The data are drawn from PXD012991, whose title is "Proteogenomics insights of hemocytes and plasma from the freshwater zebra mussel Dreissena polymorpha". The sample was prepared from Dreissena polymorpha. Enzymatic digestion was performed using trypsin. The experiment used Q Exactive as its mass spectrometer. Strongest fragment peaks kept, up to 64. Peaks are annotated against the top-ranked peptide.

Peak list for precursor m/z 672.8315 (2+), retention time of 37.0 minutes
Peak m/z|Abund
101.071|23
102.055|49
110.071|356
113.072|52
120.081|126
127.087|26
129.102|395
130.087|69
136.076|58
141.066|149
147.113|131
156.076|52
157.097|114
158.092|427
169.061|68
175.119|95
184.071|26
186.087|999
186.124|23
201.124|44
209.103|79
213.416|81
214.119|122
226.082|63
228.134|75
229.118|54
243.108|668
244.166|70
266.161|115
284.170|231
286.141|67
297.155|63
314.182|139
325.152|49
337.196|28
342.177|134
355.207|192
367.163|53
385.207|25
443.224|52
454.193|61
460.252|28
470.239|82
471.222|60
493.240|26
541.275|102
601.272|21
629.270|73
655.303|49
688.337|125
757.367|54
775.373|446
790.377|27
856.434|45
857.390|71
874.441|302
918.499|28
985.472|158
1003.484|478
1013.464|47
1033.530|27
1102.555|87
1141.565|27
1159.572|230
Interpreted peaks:
147.113 y1 +K
284.170 y2 +H
355.207 y3 +A
470.239 y4 +D
541.275 y5 +A
688.337 y6 +F
775.373 y7 +S
874.441 y8 +V
1003.484 y9 +E
1102.555 y10 +V
1159.572 y11 +G
186.087 b2 +NA
243.108 b3 +G
342.177 b4 +V
471.222 b5 +E
129.102 y1-H2O
130.087 y1-NH3
266.161 y2-H2O
337.196 y3-H2O
757.367 y7-H2O
856.434 y8-H2O
985.472 y9-H2O
493.240 y9-H2O++
1141.565 y11-H2O
169.061 b2-NH3
226.082 b3-NH3
325.152 b4-NH3
454.193 b5-NH3
158.092 a2
314.182 a4
443.224 a5
157.097 internal GV
201.124 internal VE-CO
209.103 internal AH
228.134 internal AGV
229.118 internal VE
286.141 internal GVE
385.207 internal GVEV
102.055 immonium E
110.071 immonium H
120.081 immonium F
Interpretation: NAGVEVSFADAHK (confident, 99%)
Modifications: none
Formula: C58H89N17O20
Monoisotopic mass: 1343.6470 Da
Mass error: +1.1 ppm
Cleavages seen: 11 of 12
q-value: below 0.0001
Organism: Dreissena polymorpha
Order not fixed by the main ion series: N1-A2